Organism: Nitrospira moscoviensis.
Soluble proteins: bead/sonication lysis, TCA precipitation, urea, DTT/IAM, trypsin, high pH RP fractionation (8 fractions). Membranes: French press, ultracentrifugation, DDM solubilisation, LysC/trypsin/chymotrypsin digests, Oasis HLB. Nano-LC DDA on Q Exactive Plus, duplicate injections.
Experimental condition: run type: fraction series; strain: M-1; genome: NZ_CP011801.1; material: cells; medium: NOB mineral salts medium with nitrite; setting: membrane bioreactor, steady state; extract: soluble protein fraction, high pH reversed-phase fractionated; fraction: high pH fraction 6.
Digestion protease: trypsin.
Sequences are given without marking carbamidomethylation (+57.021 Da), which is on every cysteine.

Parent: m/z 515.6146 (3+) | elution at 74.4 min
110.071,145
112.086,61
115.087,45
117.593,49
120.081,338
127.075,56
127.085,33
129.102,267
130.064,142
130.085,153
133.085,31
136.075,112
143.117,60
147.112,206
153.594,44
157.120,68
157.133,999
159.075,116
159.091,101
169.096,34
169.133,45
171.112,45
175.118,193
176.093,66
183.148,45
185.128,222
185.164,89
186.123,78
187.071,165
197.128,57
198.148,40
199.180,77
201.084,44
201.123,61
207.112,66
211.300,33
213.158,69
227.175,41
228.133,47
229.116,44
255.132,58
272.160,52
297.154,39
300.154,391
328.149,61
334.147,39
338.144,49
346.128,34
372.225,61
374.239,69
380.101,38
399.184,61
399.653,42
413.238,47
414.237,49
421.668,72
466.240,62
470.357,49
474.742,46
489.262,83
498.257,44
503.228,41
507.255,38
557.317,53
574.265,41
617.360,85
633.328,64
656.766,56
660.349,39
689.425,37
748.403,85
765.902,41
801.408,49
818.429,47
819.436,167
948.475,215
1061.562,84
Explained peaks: 129.102 (y1-H2O), 130.085 (y1-NH3), 143.117 (int. AV-CO), 147.112 (y1), 157.133 (a2), 159.075 (int. DA-CO), 171.112 (int. AV), 185.128 (b2), 187.071 (int. DA), 199.180 (int. LI-CO), 201.084 (int. EA), 201.123 (int. ID-CO), 227.175 (int. LI), 228.133 (int. GAV), 229.116 (int. ID), 272.160 (a3), 300.154 (b3), 374.239 (y4), 413.238 (int. IDAL), 474.742 (y9++), 489.262 (y5), 617.360 (y6), 748.403 (y7), 819.436 (y8), 948.475 (y9), 1061.562 (y10)
Shortlist: {"AIDALIEAMKDGAVK": 0.98}
Modified residues: none
Chemical formula: C67H117N17O22S
Calculated mass: 1543.8280 Da
Matched intensity: 54%
Bond coverage: 10 of 14
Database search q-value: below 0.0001
Protein: HEAT repeat domain-containing protein (NITMOv2_4500, A0A0K2GJ22)
Residues: 261-275
Neutral mass: 1543.822 Da